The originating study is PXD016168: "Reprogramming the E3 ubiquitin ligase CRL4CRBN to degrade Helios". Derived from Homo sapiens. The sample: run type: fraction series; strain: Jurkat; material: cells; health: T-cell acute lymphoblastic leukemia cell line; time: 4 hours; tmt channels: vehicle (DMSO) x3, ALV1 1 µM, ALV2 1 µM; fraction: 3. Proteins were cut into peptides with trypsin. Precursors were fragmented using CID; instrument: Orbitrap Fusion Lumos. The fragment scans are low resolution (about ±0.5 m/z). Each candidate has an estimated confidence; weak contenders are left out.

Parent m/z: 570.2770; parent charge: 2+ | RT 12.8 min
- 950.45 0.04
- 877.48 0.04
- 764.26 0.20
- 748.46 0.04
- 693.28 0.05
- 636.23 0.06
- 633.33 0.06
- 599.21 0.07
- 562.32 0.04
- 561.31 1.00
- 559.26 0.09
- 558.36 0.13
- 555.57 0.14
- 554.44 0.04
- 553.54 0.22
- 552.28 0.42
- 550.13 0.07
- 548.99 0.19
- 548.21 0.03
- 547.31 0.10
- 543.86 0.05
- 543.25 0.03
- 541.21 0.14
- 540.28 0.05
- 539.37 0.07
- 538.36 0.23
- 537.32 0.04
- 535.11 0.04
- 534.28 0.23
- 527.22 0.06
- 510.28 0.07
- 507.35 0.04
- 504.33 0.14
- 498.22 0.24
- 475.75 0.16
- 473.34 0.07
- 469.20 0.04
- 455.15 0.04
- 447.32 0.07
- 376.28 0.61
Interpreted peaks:
y1 +K[TMT6plex]	376.28
y2 +A	447.32
y3 +G	504.33
y4 +E	633.33
y5 +D	748.46
y7 +TT	950.45
y7 2+	475.75
b5	636.23
b6 +G	693.28
b7 +A	764.26
precursor-H2O 2+	561.31
Likeliest peptide: [Acetyl]-M[Oxidation]TTDEGAK[TMT6plex] [0.99]
Modified residues: acetylation on the N-terminus, oxidation on M1 and a TMT 6/10/11-plex tag on K8
Theoretical neutral mass: 1138.5379 Da
Precursor error: +1.4 ppm
Explained intensity: 44%
Cleavages seen: 6 of 7
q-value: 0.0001
Protein: Peptidyl-prolyl cis-trans isomerase FKBP5 (FKBP5, Q13451)
Residues: 1-8
Organism: Homo sapiens